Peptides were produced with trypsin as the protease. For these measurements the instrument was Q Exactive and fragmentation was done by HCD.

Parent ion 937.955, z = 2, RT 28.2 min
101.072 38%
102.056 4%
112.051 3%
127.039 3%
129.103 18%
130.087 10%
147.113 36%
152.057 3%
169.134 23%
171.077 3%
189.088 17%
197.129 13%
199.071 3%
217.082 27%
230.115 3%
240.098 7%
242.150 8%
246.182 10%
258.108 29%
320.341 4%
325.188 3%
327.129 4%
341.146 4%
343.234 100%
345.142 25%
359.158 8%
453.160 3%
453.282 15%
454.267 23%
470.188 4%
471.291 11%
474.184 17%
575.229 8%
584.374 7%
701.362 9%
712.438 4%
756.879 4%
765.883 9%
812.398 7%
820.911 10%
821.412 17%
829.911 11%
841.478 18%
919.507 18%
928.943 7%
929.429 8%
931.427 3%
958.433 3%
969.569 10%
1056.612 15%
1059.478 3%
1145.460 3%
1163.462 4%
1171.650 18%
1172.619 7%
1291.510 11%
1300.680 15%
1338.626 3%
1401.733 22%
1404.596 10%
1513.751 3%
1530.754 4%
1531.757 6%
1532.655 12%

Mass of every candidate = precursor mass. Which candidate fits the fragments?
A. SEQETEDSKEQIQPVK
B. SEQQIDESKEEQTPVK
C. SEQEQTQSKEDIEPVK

SEQETEDSKEQIQPVK, candidate A. The b and y ion matches total 24 for A, 9 for B and 13 for C.

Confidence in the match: 0.99
Peaks accounted for: y1 = 147.11, y2 = 246.18, y3 = 343.23, y4 = 471.29, y5 = 584.37, y6 = 712.44, y7 = 841.48, y8 = 969.57, y9 = 1056.61, y10 = 1171.65, y11 = 1300.68, y12 = 1401.73, y12^2+ = 701.36, y13 = 1530.75, y13^2+ = 765.88, y14^2+ = 829.91, b2 = 217.08, b3 = 345.14, b4 = 474.18, b5 = 575.23, b10 = 1163.46, b11 = 1291.51, b12 = 1404.60, b13 = 1532.66, y1-18 = 129.10, y1-17 = 130.09, y4-18 = 453.28, y4-17 = 454.27, y13-17 = 1513.75, y13-18^2+ = 756.88, y14-18^2+ = 820.91, y14-17^2+ = 821.41, b2-18 = 199.07, b3-18 = 327.13, b10-18 = 1145.46, a2 = 189.09, precursor-18^2+ = 928.94, precursor-17^2+ = 929.43, PV-28 internal = 169.13, PV internal = 197.13, EQ-28 internal = 230.12, EQ-18 internal = 240.10, QI internal = 242.15, EQ internal = 258.11, QPV internal = 325.19, QET-18 internal = 341.15, QET internal = 359.16, imm. Q = 101.07, imm. E = 102.06, y13 isotope = 1531.76